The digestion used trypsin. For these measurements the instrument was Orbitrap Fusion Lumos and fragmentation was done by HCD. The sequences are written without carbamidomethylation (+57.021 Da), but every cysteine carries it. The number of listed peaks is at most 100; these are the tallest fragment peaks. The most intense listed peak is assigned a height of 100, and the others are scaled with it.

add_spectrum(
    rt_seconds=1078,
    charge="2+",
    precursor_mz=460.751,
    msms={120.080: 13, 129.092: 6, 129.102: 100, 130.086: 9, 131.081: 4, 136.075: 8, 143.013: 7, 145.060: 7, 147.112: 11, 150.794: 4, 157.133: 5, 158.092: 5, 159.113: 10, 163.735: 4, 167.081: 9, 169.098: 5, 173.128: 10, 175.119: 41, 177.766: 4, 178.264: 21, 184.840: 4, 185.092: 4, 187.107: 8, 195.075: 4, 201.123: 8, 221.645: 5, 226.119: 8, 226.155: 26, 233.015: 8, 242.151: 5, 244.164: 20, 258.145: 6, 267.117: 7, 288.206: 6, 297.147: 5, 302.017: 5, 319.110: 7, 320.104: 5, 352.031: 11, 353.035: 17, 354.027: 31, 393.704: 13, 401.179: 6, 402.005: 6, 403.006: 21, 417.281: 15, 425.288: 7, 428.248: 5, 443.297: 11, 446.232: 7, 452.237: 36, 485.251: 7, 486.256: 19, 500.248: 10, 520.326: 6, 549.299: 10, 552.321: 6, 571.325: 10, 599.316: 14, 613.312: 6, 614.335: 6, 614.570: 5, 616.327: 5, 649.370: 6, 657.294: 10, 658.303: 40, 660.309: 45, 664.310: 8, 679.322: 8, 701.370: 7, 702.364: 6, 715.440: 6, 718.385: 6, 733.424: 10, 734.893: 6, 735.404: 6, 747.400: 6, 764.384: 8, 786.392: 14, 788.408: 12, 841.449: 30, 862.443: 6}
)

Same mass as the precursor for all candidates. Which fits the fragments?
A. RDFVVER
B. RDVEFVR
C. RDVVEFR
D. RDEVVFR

D fits best. Matched b and y ions by option: 3 for A, 4 for B, 4 for C and 6 for D.

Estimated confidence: 98%
Peak assignments: {"y1": 175.119, "y4": 520.326, "y5": 649.370, "b3": 401.179, "b4": 500.248, "b5": 599.316, "y1-NH3": 158.092, "a5": 571.325, "parent-NH3++": 452.237, "imm F": 120.080}